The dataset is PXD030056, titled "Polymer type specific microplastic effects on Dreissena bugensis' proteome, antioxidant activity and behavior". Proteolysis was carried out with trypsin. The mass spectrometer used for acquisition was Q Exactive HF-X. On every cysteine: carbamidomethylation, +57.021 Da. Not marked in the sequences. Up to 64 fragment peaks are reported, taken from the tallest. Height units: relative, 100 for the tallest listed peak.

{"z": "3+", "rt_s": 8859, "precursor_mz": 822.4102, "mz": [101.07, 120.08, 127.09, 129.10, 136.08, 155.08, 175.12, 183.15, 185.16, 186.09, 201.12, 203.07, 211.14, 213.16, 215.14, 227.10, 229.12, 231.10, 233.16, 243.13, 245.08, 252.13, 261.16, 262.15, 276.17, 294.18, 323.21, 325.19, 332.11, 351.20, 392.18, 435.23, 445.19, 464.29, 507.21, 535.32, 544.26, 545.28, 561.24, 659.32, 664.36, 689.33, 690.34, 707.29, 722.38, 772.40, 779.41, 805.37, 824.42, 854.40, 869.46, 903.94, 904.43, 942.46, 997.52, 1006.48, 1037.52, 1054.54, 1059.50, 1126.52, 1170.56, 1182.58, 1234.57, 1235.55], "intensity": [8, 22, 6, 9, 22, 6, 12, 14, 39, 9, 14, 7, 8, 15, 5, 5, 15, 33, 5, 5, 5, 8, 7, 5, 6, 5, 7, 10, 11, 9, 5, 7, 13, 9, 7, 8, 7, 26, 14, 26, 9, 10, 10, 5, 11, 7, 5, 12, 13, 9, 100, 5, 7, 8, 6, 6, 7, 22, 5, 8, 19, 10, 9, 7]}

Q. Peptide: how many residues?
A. A total of 22 residues.

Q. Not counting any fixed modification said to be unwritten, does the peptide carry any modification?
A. No, none.

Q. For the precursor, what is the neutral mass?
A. 2464.209 Da, i.e. (m/z − 1.00728) × 3.

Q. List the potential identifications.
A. GPPVLAEDYLDIQGQPINPWSR (confidence 90%)

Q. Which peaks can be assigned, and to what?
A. y(7) at 869.46, internal VL-CO at 185.16, y(4) at 545.28, y(5) at 659.32, immonium Y at 136.08, y(9) at 1054.54, b(11) at 1170.56, internal LD at 229.12, internal VL at 213.16, internal LD-CO at 201.12, internal PI-CO at 183.15, y(1) at 175.12, internal PIN at 325.19, internal QG at 186.09, b(5) at 464.29, b(7) at 664.36, b(4) at 351.20, immonium Q at 101.07, b(3) at 252.13, b(6) at 535.32, internal PI at 211.14, b(9) at 942.46, y(7)++ at 435.23, y(6) at 772.40, internal DYLD at 507.21, b(10)-H2O at 1037.52, a(4) at 323.21, a(2) at 127.09, b(2) at 155.08, y(8) at 997.52, internal ED at 245.08, internal PPV at 294.18, internal DYL at 392.18, y(2) at 262.15

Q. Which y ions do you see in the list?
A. y1, y2, y4, y5, y6, y7, y8 and y9.

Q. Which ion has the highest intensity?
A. m/z 869.46 is y(7): the last 7 residues (PINPWSR), charge 1+.

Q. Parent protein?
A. Vacuolar proton pump subunit B (DPMN_165853, A0A9D4EXM6, Dreissena polymorpha), residues 134 to 155.